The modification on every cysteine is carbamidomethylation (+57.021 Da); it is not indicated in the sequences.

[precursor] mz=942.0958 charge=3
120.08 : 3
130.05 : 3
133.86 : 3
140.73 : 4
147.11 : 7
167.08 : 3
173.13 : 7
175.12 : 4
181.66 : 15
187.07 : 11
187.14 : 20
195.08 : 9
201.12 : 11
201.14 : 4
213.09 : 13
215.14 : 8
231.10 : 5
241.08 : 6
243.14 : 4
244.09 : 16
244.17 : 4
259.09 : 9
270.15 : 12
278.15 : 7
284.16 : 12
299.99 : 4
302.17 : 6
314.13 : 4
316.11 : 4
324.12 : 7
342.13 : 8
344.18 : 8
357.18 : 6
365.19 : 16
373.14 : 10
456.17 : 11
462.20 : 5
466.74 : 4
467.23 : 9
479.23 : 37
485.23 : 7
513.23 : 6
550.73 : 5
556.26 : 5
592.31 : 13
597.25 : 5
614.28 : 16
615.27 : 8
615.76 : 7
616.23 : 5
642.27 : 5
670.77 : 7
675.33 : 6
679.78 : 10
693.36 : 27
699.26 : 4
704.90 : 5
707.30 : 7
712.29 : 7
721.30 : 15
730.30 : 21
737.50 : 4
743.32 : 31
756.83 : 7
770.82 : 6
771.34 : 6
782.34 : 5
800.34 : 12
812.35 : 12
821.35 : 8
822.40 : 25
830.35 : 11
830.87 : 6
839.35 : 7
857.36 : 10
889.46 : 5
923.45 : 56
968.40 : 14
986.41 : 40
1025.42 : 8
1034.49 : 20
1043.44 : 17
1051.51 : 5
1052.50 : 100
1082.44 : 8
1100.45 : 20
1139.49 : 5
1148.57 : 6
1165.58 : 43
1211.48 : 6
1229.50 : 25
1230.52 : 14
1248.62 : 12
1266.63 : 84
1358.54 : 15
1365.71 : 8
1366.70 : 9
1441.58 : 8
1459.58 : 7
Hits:
* TPASQEEGGEGGEETVTIETETLNSMK (confidence 0.90)
* PTASQEEGGEGGEETVTIETETLNSMK (confidence 0.10)
Monoisotopic mass: 2823.2604 Da
Intensity explained: 76%
Cleavages seen: 24 of 26
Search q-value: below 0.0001
Protein match: Chaperone protein HtpG (htpG, P9WMJ7)
Position in protein: 222-248
Organism: Mycobacterium tuberculosis
Order not fixed by the main ion series: T1-A3
Labelled peaks under the best match: 147.11 y1 | 173.13 int(TV-CO) | 187.07 int(EG) | 187.14 int(TI-CO) | 201.12 int(TV) | 213.09 int(ET-H2O) | 215.14 int(TI) | 231.10 int(ET) | 241.08 int(EE-H2O) | 243.14 int(IE) | 244.09 int(EGG) | 259.09 int(EE) | 270.15 b3 | 278.15 y2 | 284.16 int(TVT-H2O) | 302.17 int(TVT) | 316.11 int(EEG) | 344.18 int(TIE) | 357.18 b4 | 365.19 y3 | 373.14 int(EEGG) | 462.20 y4-NH3 | 467.23 b5-H2O | 479.23 y4 | 485.23 b5 | 513.23 int(PASQE) | 592.31 y5 | 597.25 b6-NH3 | 614.28 b6 | 693.36 y6 | 743.32 b7 | 782.34 b8-H2O | 800.34 b8 | 822.40 y7 | 839.35 b9-H2O | 857.36 b9 | 923.45 y8 | 968.40 b10-H2O | 986.41 b10 | 1025.42 b11-H2O | 1034.49 y9-H2O | 1043.44 b11 | 1052.50 y9 | 1082.44 b12-H2O | 1100.45 b12 | 1148.57 y10-NH3 | 1165.58 y10 | 1211.48 b13-H2O | 1229.50 b13 | 1248.62 y11-H2O | 1266.63 y11 | 1358.54 b14 | 1365.71 y12 | 1366.70 y12 M+1 | 1441.58 b15-H2O | 1459.58 b15

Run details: Species: Mycobacterium tuberculosis H37Rv. Proteins were subjected to digestion with trypsin. Mass spectrometer: Orbitrap Eclipse.